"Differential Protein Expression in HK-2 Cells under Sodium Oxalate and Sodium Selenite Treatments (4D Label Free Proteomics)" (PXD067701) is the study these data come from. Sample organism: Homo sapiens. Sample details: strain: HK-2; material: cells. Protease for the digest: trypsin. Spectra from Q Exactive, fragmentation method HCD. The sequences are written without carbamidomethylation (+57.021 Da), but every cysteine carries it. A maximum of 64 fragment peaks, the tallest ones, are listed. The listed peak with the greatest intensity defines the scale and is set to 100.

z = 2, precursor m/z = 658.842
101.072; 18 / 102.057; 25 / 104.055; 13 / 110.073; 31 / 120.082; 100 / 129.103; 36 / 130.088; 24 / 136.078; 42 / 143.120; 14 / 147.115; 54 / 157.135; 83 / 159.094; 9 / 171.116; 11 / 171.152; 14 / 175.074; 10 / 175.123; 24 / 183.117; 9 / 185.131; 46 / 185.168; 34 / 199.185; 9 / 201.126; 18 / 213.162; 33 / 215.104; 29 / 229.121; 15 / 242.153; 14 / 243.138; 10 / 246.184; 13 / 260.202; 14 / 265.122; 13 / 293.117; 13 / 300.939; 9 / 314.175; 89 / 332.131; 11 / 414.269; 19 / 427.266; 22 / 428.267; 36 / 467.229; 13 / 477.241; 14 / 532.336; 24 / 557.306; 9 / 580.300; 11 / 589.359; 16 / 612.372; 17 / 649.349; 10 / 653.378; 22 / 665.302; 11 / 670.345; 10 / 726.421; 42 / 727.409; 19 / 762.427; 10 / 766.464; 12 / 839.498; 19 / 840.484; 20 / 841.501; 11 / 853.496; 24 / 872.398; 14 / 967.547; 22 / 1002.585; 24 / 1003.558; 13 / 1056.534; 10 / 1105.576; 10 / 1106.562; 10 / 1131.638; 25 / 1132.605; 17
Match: DSFNSLYMLVK (confidence 99%)
Chemical formula: C60H93N13O18S | Bonds covered: 6 of 10 | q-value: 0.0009 | Species: Homo sapiens | Neutral mass: 1315.669 Da | Peptide ends: one end was not made by the enzyme
Annotation: immonium M 104.06, immonium F 120.08, y1-H2O 129.10, y1-NH3 130.09, immonium Y 136.08, y1 147.12, a2 175.07, y2 246.18, b3-H2O 332.13, y5 653.38, y6 766.46, y7 853.50, y8 967.55